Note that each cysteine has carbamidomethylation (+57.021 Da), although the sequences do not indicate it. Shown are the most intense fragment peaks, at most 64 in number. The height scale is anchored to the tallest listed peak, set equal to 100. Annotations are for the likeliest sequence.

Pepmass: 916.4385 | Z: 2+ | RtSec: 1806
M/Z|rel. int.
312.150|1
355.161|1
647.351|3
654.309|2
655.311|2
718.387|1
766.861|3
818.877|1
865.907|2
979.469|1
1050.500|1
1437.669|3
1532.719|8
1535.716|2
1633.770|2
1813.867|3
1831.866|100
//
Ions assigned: y5 at 647.351; b6 at 654.309; y6 at 718.387; y13^2+ at 766.861; y15^2+ at 865.907; y8 at 979.469; y9 at 1050.500; y13 at 1532.719; y14 at 1633.770; prec at 1831.866
First choice: TPTPQEQATCAPFVER (0.99)
Cleavages seen: 8 of 15
Taxon: Caulobacter vibrioides
Observed mass: 1830.862 Da
Order taken from the database: P4-E6, T9-C10, P12-R16

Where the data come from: The sample derives from Caulobacter vibrioides NA1000. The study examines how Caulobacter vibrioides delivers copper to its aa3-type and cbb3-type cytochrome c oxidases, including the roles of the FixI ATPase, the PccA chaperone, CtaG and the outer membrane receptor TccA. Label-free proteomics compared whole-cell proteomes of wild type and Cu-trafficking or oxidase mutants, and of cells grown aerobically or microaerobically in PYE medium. Sample conditions: strain: NA1000; material: whole cells. Protease for the digest: trypsin. MS used: timsTOF Pro.